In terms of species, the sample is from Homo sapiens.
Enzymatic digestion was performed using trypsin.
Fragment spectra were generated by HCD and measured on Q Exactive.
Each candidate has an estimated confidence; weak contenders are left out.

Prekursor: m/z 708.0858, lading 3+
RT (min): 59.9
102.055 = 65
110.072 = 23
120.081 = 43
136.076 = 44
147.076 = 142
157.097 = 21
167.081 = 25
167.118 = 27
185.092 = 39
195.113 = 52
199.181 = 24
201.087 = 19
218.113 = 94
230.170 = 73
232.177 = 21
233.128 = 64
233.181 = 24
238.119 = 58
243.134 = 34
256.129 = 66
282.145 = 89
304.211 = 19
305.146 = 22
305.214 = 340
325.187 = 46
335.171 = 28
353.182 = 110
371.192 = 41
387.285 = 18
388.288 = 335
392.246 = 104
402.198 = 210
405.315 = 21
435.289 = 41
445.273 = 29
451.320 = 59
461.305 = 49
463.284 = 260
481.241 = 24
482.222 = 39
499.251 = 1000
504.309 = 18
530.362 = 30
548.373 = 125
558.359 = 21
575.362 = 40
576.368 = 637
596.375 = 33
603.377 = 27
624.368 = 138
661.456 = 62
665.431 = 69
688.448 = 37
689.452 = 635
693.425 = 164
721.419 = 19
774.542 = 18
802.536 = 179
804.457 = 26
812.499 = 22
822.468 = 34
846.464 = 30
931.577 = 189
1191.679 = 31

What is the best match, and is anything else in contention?
[+304.2071]-SALLLEPYK[+304.2071]PPSAQ
ID confidence: confident, 99%
Next best: n/a

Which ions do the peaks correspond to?
- y1, 147.076
- y2, 218.113
- y3, 305.146
- y4, 402.198
- y5, 499.251
- b1, 392.246
- b2, 463.284
- b3, 576.368
- b4, 689.452
- b5, 802.536
- b6, 931.577
- b9 2+, 812.499
- y2-NH3, 201.087
- y5-H2O, 481.241
- y5-NH3, 482.222
- b2-H2O, 445.273
- b3-H2O, 558.359
- a2, 435.289
- a3, 548.373
- a4, 661.456
- a5, 774.542
- PS-CO internal, 157.097
- PS-H2O internal, 167.081
- PP-CO internal, 167.118
- PS internal, 185.092
- PP internal, 195.113
- PSA-H2O internal, 238.119
- LE internal, 243.134
- PSA internal, 256.129
- PPS internal, 282.145
- PPSA internal, 353.182
- K[+304.2071]P internal, 530.362
- YK[+304.2071] internal, 596.375
- PYK[+304.2071] internal, 693.425
- EPYK[+304.2071] internal, 822.468
- imm E, 102.055
- imm Y, 136.076
- tag ion, 305.214

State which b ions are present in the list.
b1, b2, b3, b4, b5, b6 and b9.

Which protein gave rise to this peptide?
ATPase GET3 (GET3, O43681), residues 335 to 348.

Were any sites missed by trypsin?
No.

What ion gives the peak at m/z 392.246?
m/z: 392.246 | Ion: b1 | Description: the first residue (S), charge 1+